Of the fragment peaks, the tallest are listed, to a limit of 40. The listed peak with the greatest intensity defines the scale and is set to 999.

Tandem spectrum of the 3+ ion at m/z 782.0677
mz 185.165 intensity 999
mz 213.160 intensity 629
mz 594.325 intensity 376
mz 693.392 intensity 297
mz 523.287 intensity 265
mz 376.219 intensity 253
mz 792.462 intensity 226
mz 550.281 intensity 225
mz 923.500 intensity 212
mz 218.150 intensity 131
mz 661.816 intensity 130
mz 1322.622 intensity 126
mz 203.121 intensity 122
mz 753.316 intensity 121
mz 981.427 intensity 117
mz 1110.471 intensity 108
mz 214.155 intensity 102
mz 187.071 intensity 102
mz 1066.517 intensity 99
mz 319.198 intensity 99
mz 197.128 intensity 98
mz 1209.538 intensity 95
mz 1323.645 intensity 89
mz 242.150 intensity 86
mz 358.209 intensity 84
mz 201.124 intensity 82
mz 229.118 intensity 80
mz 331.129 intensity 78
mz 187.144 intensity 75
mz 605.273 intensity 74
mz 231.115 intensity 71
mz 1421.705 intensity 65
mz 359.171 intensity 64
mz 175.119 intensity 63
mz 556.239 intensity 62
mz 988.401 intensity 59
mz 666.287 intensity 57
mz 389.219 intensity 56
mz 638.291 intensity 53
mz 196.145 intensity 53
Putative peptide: IVLDSDNHALDEVMVVAFGTAK - 90%
PTMs: none; Molecular formula: C103H166N26O34S; Monoisotopic mass: 2343.1780 Da; Bond coverage: 10 of 21; Neutral mass: 2343.181 Da; Order not shown by the fragments: I1-V2, L3-E12, A21-K22
Assigned peaks: 185.165 a2 | 201.124 y2-NH3 | 203.121 internal VM-CO | 213.160 b2 | 218.150 y2 | 229.118 internal LD | 231.115 internal VM | 319.198 y3 | 358.209 y4-H2O | 376.219 y4 | 523.287 y5 | 594.325 y6 | 661.816 b12^2 | 693.392 y7 | 792.462 y8 | 923.500 y9 | 1066.517 y20^2 | 1322.622 b12

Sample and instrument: Digestion enzyme: trypsin. The mass spectrometer used was Q Exactive, with HCD as the fragmentation method.